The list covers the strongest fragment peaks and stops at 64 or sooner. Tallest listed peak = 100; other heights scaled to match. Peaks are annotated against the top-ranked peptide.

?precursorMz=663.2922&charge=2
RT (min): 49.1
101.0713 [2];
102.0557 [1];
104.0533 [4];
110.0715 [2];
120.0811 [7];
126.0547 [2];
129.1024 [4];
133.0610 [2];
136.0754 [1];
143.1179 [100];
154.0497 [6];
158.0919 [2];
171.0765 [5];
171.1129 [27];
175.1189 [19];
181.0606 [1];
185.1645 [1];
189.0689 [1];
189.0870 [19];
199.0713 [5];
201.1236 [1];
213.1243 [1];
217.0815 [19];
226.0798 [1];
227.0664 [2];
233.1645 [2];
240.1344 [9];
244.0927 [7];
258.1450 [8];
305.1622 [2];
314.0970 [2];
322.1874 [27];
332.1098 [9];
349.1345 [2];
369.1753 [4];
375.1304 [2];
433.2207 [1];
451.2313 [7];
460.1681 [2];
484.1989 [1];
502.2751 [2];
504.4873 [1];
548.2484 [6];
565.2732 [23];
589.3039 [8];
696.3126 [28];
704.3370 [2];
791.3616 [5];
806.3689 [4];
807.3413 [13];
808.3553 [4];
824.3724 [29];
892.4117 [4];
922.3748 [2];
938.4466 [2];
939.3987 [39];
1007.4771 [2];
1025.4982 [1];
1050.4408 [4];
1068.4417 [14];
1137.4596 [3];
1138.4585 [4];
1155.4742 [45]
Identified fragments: imm(Q) (101.0713), imm(E) (102.0557), imm(M) (104.0533), imm(F) (120.0811), a2 (143.1179), y1-NH3 (158.0919), b2 (171.1129), y1 (175.1189), SE-CO internal (189.0870), SE-H2O internal (199.0713), IS internal (201.1236), SE internal (217.0815), b3-H2O (240.1344), DQ internal (244.0927), b3 (258.1450), y2-NH3 (305.1622), SED-H2O internal (314.0970), y2 (322.1874), SED internal (332.1098), b4-H2O (369.1753), DQM internal (375.1304), y3-H2O (433.2207), y3 (451.2313), SEDQ internal (460.1681), b5-H2O (484.1989), y4-NH3 (548.2484), y4 (565.2732), y5 (696.3126), y6-H2O (806.3689), y6-NH3 (807.3413), y6 (824.3724), y7-NH3 (922.3748), y7 (939.3987), y8-H2O (1050.4408), y8 (1068.4417), y9-H2O (1137.4596), y9-H2O iso1 (1138.4585), y9 (1155.4742)
Peptide: GISEDQMNEFR (0.99)
Mods: none
Calculated monoisotopic mass: 1324.5718 Da
Mass error: -1.4 ppm
Intensity explained: 89%
Bond coverage: 9 of 10
Taxon: Dreissena polymorpha
Precursor neutral mass: 1324.570 Da
Residues whose order the peaks leave open: G1-I2
Another precursor seems to contribute: FIDRFAGMSATSDSGAQAR/3 at m/z 663.31, with y5 (502.2751), y6 (589.3039), y7 (704.3370), y8 (791.3616), y9 (892.4117)

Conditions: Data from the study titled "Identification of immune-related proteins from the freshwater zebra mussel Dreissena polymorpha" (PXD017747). The sample comes from Dreissena polymorpha. Enzyme: trypsin. The measurements were made on Q Exactive HF.